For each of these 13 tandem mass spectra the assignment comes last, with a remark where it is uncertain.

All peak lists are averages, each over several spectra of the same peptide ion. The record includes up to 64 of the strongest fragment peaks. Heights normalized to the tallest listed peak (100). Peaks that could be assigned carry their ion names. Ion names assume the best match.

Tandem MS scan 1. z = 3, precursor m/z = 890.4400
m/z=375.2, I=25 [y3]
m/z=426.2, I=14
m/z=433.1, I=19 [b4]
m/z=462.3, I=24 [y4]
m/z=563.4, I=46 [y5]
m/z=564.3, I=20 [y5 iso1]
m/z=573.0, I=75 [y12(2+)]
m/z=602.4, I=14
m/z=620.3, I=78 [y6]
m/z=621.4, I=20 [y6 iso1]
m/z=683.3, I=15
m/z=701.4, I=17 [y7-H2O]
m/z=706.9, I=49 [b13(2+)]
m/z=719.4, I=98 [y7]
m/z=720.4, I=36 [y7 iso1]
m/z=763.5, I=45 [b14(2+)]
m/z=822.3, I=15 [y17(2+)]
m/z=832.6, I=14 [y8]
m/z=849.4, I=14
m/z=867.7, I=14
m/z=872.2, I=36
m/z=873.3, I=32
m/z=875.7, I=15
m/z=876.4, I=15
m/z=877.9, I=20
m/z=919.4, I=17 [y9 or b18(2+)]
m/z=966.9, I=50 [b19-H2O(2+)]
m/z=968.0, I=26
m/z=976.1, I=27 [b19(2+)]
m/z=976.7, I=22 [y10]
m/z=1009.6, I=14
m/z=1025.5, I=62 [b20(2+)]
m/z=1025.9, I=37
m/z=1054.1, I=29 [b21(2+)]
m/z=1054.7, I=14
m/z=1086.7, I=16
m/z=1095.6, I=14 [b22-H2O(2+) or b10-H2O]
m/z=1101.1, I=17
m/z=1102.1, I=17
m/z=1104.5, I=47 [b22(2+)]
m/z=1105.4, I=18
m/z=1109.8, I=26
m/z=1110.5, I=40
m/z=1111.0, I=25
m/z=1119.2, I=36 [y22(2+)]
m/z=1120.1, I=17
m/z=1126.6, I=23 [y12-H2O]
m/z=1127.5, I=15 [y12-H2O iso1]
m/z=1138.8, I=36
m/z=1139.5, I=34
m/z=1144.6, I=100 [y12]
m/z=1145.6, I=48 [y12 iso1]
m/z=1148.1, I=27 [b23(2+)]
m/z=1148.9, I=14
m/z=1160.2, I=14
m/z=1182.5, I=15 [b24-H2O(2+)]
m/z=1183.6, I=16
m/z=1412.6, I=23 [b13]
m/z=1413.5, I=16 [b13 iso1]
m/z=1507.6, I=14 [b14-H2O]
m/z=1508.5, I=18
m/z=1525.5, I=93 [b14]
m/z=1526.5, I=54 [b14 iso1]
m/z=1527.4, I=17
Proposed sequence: DAFVSNNYDSLDALPAGSIVGTSSLR
Confidence: 0.90
Alternatives: none in contention
Molecular formula: C115H181N31O42
Protein: Porphobilinogen deaminase (hemC, P06983)
Species: Escherichia coli

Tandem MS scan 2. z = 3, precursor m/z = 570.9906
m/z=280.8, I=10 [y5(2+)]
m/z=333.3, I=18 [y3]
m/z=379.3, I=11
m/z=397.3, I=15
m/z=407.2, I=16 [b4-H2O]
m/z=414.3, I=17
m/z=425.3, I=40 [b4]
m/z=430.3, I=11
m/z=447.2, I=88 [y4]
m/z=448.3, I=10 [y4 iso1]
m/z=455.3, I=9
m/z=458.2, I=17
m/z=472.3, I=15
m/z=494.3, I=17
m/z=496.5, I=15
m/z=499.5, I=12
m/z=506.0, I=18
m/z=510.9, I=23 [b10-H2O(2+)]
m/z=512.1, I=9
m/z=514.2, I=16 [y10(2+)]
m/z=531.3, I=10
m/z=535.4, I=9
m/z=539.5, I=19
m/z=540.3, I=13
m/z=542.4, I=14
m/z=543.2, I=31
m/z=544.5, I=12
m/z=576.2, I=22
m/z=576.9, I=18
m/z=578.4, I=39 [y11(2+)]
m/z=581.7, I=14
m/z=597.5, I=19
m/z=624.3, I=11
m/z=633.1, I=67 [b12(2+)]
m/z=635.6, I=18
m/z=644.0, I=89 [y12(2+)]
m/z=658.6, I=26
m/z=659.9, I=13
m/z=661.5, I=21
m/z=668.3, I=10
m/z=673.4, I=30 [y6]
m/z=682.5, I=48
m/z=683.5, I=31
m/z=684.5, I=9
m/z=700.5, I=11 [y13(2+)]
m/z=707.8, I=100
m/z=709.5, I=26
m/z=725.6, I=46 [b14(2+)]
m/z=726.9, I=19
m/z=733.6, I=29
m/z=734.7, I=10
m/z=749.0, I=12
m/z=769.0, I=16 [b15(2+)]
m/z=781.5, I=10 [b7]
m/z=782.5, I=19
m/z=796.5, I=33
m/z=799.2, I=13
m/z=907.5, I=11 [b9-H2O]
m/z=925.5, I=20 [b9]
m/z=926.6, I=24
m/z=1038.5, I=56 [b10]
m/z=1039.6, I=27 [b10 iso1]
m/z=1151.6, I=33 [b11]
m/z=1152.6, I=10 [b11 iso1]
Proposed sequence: E[Glu->pyro-Glu]ISLMKPGSLLINASR
Confidence: 0.99
Alternatives: none in contention
Molecular formula: C75H131N21O22S
Protein: D-3-phosphoglycerate dehydrogenase (serA, P0A9T0)
Species: Escherichia coli

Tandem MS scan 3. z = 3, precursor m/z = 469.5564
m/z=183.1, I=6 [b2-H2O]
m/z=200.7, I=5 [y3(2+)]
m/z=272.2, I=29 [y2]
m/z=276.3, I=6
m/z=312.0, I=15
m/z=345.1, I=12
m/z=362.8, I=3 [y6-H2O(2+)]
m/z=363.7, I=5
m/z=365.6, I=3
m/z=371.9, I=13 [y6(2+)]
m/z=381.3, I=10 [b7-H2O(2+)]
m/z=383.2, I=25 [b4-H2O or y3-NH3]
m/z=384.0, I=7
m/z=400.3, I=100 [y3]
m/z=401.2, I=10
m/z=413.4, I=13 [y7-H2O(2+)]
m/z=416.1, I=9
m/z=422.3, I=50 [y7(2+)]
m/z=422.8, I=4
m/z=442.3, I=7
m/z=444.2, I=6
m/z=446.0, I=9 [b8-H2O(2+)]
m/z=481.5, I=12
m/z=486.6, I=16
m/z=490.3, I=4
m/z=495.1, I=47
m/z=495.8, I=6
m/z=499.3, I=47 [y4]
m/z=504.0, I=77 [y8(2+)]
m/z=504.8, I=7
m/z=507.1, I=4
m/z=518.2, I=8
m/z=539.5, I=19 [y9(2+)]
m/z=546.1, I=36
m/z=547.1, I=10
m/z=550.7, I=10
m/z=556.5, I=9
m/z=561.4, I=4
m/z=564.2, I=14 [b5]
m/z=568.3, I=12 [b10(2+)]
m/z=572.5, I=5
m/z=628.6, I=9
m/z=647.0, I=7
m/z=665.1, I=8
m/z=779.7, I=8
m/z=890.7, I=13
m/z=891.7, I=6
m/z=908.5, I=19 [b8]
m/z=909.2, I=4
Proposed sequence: EAEAYTNEVQPR
Confidence: 0.99
Alternatives: none in contention
Molecular formula: C59H91N17O23
Protein: Modulator of FtsH protease HflK (hflK, P0ABC7)
Species: Escherichia coli

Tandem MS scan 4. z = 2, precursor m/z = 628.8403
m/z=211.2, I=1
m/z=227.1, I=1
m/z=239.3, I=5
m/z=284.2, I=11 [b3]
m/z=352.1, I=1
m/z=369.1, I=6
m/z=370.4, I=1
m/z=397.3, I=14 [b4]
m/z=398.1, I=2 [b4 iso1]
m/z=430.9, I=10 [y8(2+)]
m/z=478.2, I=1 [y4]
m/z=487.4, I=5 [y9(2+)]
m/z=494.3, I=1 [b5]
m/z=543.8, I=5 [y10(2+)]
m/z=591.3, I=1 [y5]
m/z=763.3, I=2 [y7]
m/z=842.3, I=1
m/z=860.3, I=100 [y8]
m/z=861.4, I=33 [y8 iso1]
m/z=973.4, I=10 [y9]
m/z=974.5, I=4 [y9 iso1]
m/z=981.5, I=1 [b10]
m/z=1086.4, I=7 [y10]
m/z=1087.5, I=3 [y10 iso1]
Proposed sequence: AVLLPGDLSDEK
Confidence: 0.99
Alternatives: none in contention
Molecular formula: C55H93N13O20
Protein: Uncharacterized oxidoreductase YghA (yghA, P0AG84)
Species: Escherichia coli

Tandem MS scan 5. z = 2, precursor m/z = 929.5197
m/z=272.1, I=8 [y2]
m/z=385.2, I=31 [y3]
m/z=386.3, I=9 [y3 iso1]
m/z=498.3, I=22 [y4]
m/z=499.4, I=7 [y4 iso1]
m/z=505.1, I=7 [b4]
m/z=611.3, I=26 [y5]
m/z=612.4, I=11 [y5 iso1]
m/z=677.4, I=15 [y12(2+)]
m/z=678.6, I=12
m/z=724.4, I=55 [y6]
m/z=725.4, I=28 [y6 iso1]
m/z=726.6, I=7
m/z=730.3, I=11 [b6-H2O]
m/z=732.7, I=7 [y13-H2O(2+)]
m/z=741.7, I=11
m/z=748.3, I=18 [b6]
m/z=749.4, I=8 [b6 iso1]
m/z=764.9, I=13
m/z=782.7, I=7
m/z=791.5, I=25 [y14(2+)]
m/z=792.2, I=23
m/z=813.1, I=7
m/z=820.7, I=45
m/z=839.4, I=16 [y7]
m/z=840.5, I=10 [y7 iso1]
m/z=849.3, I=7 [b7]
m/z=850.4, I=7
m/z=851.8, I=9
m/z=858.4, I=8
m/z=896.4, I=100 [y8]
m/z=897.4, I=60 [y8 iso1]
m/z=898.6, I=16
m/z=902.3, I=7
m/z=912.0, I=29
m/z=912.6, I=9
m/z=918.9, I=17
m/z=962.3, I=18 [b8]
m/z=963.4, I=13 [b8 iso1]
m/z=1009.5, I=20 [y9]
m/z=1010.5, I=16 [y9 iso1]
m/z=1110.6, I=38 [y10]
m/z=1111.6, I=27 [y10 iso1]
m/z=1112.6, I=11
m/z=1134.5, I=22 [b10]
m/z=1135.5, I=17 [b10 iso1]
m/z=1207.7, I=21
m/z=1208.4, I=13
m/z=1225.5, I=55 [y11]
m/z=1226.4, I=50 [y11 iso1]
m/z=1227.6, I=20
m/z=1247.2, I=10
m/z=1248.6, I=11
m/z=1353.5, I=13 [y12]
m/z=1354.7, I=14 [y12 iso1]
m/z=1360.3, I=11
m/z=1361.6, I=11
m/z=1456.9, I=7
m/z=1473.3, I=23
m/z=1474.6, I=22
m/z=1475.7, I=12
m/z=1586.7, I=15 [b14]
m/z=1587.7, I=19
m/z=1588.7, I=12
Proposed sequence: FEVEKDTIGDIIILPR
Confidence: 0.99
Alternatives: none in contention
Molecular formula: C85H140N20O26
Protein: Glycerol-3-phosphate acyltransferase (plsB, P0A7A7)
Species: Escherichia coli

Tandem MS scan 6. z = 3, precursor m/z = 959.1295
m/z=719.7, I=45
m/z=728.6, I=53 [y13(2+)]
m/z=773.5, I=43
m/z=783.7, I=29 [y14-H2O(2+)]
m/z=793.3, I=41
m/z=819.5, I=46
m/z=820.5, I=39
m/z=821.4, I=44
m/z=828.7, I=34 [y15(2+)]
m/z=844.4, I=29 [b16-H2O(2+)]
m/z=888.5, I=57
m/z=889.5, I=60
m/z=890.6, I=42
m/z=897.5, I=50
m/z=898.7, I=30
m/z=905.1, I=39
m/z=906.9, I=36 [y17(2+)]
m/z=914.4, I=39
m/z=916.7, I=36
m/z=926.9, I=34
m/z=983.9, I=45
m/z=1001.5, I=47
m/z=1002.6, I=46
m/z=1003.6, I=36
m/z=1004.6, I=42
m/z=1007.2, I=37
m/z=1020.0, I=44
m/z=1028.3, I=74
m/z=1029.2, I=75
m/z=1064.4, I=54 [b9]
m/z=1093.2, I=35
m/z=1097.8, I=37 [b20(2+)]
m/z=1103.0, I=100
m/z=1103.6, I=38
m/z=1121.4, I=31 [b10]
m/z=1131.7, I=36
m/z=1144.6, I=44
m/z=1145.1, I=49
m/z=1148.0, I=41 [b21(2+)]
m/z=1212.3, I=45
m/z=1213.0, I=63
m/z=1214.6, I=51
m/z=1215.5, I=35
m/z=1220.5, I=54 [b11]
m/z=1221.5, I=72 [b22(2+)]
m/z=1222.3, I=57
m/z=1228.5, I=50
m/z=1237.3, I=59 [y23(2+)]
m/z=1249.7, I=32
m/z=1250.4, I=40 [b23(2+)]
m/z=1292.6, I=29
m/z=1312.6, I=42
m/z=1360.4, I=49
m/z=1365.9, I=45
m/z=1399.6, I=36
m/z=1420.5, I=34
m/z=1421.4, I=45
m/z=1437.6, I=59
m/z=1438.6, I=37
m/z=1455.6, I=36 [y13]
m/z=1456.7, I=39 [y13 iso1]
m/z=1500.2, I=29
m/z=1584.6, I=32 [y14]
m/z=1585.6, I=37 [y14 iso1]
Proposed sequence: C[Carbamidomethyl]EIQVSYAIGVAEPTSIM[Oxidation]VETFGTEK
Confidence: 0.60
Alternatives: none in contention

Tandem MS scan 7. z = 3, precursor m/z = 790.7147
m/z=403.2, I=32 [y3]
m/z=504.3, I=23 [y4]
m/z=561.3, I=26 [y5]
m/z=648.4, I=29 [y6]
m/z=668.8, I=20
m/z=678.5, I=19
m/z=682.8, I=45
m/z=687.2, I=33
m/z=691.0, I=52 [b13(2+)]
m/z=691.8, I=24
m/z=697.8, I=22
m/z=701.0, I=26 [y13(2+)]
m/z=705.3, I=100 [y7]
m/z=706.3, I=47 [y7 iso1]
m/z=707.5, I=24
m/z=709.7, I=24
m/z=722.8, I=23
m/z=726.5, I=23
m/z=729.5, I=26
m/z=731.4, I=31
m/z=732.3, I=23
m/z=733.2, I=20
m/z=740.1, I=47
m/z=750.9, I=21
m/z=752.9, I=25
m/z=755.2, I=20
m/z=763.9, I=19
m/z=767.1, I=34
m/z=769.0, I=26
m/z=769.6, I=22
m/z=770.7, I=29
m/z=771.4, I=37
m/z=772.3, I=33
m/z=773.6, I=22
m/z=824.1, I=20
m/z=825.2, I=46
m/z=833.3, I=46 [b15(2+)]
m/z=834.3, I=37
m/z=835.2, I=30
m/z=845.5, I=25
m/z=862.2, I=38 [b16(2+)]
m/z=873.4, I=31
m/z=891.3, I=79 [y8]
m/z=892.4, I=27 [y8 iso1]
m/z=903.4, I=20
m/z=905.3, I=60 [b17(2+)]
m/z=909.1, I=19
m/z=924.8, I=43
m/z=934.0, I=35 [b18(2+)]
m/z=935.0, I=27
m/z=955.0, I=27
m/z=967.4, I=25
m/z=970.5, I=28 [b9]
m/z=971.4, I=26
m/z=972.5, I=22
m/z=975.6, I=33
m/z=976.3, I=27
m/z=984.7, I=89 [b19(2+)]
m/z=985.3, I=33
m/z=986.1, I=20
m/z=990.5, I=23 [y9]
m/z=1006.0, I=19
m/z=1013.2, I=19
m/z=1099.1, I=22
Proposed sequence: FHEATAQNAPDVVVWGSGTPMR
Confidence: 0.90
Alternatives: none in contention
Molecular formula: C104H156N30O32S
Protein: GDP-L-fucose synthase (fcl, P32055)
Species: Escherichia coli

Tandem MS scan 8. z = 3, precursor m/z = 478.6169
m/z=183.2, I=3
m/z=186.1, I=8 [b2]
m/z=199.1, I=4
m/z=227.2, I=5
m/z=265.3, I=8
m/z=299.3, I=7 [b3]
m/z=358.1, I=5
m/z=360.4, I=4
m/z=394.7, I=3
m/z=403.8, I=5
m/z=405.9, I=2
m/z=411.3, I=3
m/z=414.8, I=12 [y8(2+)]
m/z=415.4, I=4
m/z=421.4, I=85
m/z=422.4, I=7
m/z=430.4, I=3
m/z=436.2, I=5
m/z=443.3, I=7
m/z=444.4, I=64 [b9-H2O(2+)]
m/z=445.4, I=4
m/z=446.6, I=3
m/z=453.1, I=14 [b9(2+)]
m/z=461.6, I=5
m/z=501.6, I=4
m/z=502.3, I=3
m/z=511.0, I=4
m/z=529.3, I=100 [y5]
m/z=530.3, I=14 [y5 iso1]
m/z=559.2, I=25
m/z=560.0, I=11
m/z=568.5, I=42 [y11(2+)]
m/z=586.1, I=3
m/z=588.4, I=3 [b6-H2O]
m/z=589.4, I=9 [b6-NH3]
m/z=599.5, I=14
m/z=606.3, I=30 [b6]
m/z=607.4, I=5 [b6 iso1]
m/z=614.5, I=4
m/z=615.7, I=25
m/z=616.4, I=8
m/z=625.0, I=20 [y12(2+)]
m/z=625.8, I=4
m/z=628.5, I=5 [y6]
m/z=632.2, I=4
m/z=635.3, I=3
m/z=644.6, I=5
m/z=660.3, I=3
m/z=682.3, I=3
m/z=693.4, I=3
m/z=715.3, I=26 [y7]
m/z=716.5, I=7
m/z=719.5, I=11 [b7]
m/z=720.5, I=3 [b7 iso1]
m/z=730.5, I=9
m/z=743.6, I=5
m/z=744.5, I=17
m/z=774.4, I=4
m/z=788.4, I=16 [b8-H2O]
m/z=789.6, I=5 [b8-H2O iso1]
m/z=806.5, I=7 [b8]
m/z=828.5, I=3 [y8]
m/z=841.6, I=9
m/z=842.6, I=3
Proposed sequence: ANLPPLLSVPVGEK
Confidence: 0.99
Alternatives: none in contention
Molecular formula: C66H112N16O19
Protein: Sigma-E factor regulatory protein RseB (rseB, P0AFX9)
Species: Escherichia coli

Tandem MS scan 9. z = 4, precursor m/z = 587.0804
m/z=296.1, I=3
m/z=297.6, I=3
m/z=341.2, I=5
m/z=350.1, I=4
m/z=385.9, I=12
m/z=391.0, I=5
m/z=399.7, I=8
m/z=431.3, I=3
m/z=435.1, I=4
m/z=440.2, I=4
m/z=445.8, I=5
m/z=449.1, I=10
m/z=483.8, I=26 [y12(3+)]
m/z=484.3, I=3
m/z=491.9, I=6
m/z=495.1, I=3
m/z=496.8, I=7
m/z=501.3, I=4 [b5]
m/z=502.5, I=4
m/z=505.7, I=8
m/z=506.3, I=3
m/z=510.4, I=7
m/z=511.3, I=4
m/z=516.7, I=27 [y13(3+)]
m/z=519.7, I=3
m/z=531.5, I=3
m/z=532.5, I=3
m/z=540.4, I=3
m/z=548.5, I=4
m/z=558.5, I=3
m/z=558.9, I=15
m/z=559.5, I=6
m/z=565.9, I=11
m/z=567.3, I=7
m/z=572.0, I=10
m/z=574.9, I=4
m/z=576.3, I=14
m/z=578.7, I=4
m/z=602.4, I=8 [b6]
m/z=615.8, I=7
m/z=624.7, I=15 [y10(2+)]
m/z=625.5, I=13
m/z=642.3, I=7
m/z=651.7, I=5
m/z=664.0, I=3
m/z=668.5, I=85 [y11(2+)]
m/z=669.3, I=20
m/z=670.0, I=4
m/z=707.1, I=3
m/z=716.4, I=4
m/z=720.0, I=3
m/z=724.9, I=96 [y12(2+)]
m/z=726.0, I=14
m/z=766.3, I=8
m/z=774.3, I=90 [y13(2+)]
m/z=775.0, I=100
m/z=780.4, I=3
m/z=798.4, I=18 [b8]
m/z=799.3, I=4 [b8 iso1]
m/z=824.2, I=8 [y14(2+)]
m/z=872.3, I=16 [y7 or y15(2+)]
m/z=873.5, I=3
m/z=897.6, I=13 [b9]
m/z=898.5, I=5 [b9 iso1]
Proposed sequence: AKSTLTPVVISNM[Oxidation]DEIKELIK
Confidence: 0.99
Alternatives: none in contention
Molecular formula: C103H181N25O34S
Protein: PTS system glucose-specific EIIA component (crr, P69783)
Species: Escherichia coli

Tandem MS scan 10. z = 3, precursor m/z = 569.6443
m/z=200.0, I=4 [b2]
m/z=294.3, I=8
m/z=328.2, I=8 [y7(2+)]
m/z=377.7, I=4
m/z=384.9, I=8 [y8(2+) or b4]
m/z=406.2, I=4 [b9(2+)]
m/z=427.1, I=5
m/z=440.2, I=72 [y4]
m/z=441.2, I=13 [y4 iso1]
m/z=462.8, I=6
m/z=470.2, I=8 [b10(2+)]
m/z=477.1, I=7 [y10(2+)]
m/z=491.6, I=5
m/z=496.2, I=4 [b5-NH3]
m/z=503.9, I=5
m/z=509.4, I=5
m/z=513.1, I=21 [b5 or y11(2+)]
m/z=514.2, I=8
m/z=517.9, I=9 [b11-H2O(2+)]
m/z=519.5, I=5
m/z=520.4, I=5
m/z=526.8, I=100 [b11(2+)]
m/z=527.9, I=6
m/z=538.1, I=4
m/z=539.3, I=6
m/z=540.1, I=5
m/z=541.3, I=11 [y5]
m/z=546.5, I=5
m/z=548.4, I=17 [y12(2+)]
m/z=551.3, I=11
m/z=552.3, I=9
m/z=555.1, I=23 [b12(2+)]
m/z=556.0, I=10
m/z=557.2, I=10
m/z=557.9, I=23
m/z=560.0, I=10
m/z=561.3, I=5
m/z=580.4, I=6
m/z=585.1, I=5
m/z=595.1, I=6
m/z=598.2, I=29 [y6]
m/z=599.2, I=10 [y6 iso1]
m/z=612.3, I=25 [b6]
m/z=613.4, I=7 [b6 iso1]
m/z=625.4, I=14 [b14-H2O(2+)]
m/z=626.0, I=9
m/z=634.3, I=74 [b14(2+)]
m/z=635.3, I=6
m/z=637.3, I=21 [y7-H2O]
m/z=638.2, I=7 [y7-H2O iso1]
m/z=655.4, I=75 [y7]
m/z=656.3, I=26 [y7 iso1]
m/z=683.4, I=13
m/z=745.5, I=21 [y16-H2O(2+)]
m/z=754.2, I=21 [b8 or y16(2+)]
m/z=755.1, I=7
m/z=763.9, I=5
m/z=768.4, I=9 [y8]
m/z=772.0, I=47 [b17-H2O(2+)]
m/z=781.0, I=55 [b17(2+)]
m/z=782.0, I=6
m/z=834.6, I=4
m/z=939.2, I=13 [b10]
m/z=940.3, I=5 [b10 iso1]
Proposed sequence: AQNAQVAAGQLGGTPPVK
Confidence: 0.99
Alternatives: none in contention
Molecular formula: C73H123N23O24
Protein: Multidrug efflux pump subunit AcrB (acrB, P31224)
Species: Escherichia coli

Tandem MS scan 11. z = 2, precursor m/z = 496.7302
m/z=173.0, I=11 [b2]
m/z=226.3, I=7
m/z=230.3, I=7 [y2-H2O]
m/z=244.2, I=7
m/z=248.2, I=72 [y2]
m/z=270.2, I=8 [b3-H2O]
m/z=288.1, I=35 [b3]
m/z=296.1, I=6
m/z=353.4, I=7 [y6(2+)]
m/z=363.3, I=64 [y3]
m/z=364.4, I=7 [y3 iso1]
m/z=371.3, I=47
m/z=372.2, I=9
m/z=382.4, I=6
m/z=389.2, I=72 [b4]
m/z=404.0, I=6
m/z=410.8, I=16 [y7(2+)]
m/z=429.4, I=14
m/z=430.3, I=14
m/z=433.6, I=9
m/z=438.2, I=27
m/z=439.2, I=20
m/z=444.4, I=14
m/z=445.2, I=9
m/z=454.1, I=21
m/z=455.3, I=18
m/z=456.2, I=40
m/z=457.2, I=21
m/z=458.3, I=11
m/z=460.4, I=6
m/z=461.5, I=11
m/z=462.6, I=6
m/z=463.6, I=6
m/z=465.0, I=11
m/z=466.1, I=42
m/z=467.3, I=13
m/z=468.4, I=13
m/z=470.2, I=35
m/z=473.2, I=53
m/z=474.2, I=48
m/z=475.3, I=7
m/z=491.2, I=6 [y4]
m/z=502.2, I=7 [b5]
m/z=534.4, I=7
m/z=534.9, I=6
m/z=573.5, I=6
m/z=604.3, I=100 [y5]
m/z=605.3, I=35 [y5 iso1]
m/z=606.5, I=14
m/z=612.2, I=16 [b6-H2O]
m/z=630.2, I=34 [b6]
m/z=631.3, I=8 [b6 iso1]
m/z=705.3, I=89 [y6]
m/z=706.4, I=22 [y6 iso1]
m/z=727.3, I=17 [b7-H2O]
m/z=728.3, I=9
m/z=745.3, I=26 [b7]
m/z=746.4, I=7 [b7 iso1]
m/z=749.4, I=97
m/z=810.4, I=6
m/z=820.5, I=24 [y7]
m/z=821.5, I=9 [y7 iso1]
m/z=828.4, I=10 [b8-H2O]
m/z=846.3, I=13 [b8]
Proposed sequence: DGDTIQDTK
Confidence: 0.99
Alternatives: none in contention
Molecular formula: C39H65N11O19
Protein: Intermembrane phospholipid transport system binding protein MlaD (mlaD, P64604)
Species: Escherichia coli

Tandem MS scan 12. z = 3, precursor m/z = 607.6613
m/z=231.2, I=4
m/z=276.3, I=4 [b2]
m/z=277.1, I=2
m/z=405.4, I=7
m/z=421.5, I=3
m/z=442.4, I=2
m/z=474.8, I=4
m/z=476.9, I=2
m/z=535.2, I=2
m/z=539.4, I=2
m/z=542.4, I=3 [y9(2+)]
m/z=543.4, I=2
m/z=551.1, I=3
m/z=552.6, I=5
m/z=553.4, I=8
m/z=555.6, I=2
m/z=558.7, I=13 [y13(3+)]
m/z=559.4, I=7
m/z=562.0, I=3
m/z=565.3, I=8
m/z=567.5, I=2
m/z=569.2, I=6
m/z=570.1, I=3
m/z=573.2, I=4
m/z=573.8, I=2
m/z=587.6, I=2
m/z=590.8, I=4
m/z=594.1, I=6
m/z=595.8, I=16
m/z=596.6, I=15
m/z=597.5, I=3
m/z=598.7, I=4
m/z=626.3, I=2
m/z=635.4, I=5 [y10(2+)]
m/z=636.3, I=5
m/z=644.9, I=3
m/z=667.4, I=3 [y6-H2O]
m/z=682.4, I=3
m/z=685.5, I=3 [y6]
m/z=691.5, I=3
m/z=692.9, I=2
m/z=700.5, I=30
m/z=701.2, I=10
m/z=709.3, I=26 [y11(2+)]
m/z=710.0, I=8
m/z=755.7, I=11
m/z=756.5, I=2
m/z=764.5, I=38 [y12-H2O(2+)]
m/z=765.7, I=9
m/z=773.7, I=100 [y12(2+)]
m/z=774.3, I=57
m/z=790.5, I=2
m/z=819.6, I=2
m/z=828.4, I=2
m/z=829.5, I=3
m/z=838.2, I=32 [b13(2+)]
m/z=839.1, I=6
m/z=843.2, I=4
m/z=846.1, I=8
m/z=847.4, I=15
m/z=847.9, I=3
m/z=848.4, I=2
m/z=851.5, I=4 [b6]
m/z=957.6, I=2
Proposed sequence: FKEFWIERPKPTDK
Confidence: 0.99
Alternatives: none in contention
Molecular formula: C87H129N21O22
Protein: Glucans biosynthesis protein G (mdoG, P33136)
Species: Escherichia coli

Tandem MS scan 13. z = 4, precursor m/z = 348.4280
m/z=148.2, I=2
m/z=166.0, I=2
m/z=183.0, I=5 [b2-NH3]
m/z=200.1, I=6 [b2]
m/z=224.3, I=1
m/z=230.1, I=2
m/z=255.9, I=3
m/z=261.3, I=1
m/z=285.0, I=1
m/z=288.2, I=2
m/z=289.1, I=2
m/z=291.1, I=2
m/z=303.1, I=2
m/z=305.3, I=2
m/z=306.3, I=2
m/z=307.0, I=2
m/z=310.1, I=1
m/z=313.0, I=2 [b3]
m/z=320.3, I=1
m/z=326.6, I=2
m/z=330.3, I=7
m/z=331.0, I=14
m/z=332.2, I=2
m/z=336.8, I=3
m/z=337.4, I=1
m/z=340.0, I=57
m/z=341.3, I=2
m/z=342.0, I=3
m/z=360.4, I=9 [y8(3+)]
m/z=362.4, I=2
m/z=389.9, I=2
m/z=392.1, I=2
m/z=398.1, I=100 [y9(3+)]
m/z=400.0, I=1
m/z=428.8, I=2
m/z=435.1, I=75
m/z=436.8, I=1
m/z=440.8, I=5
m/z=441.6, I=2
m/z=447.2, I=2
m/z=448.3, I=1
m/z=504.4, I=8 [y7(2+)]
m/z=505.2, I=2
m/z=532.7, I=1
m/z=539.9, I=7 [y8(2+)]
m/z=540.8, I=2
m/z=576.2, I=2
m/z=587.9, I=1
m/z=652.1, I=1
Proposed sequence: AQIAHFFEHYK
Confidence: 0.99
Alternatives: none in contention
Molecular formula: C67H91N17O16
Protein: Inorganic pyrophosphatase (ppa, P0A7A9)
Species: Escherichia coli

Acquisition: This sample is of Escherichia coli origin. Fragmented using CID. Expect fragment mass errors of up to 0.5 m/z.